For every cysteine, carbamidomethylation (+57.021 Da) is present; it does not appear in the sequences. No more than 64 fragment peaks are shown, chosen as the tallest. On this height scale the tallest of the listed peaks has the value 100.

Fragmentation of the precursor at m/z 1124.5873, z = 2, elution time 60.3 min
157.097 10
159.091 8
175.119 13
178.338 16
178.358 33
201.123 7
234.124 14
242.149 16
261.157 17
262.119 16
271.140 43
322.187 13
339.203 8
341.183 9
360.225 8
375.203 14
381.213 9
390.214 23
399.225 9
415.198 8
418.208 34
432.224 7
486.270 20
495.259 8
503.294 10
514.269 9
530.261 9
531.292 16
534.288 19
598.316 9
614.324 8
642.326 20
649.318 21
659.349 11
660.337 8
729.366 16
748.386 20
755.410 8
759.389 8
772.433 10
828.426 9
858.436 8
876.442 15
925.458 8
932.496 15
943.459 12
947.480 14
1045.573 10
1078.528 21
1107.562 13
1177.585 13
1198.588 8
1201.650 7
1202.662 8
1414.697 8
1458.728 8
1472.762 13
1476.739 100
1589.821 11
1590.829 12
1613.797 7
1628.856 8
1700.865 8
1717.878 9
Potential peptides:
1. GVNFIQIPTTVMAQVDSSVGGK [near certain, 99%]
Modified residues: none | Calculated monoisotopic mass: 2247.1569 Da | Precursor mass error: +1.4 ppm | Explained intensity: 65% | Cleavages seen: 15 of 21
Ions assigned: 157.10 b2; 201.12 internal TV; 234.12 internal NF-CO; 242.15 internal IQ; 261.16 y3; 262.12 internal NF; 271.14 b3; 339.20 internal QIP; 360.23 y4; 375.20 internal NFI; 390.21 a4; 399.23 internal PTTV; 418.21 b4; 503.29 a5; 514.27 b5-NH3; 530.26 internal PTTVM; 531.29 b5; 534.29 y6; 642.33 b6-NH3; 649.32 y7; 659.35 b6; 748.39 y8; 755.41 b7-NH3; 772.43 b7; 858.44 y9-H2O; 876.44 y9; 947.48 y10; 1078.53 y11; 1177.59 y12; 1458.73 y15-H2O; 1476.74 y15; 1589.82 y16; 1590.83 y16 iso1; 1700.87 y17-NH3; 1717.88 y17

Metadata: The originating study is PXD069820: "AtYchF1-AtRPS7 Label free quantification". This one is from Arabidopsis thaliana. Label-free proteomics of Arabidopsis seedlings overexpressing AtYchF1 or AtRPS7 in their respective knockdown mutant backgrounds. Lines expressing interaction-deficient mutant forms are included to assess the functional significance of the YchF1–RPS7 interaction, with Columbia wild type as a control. Conditions of this sample: material: whole seedlings; time: 11 days old. Digestion of the proteins employed trypsin. MS instrument: Orbitrap Fusion Lumos | fragmentation: HCD.